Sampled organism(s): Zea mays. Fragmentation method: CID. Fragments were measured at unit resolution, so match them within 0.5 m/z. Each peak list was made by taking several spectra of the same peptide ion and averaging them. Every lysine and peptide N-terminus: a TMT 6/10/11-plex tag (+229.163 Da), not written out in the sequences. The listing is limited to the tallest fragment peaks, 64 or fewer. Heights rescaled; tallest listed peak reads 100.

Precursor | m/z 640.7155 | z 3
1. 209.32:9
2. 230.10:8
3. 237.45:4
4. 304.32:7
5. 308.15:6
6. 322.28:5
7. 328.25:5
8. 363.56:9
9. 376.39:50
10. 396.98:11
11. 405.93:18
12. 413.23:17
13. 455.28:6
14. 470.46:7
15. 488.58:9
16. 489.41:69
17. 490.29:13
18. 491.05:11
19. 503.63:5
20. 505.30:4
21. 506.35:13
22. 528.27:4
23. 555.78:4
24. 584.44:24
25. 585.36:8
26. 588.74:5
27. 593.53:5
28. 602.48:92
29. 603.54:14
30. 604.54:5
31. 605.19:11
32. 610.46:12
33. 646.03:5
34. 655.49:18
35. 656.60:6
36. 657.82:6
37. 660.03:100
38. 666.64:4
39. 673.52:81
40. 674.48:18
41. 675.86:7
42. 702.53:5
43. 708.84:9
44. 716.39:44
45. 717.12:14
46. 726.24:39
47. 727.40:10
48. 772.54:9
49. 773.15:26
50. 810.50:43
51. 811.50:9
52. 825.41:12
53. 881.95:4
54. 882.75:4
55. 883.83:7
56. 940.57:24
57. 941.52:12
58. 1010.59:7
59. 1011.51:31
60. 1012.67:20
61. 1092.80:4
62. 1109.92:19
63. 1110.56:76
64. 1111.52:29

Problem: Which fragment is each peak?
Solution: 376.39 -> y1, 405.93 -> y5^2, 413.23 -> b7^2, 455.28 -> b3, 489.41 -> y2, 490.29 -> y2 isotope, 506.35 -> b9^2, 555.78 -> b10^2, 584.44 -> b4 or y3-H2O, 602.48 -> y3, 603.54 -> y3 isotope, 655.49 -> b5 or y4-H2O, 660.03 -> b12^2, 673.52 -> y4, 674.48 -> y4 isotope, 716.39 -> b13^2, 726.24 -> b6, 727.40 -> b6 isotope, 773.15 -> b14^2, 810.50 -> y5, 811.50 -> y5 isotope, 825.41 -> b7, 940.57 -> b8, 941.52 -> b8 isotope, 1011.51 -> b9, 1012.67 -> b9 isotope, 1110.56 -> b10, 1111.52 -> b10 isotope

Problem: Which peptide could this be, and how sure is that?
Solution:
1. GPAEAAVDAVHAILK (confidence 99%)

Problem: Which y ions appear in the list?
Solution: y1, y2, y3, y4 and y5.

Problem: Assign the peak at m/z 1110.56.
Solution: The peak at m/z 1110.56 is b10: the first 10 residues (GPAEAAVDAV), charge 1+.

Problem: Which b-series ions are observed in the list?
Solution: b3, b6, b7, b8, b9, b10, b12, b13 and b14.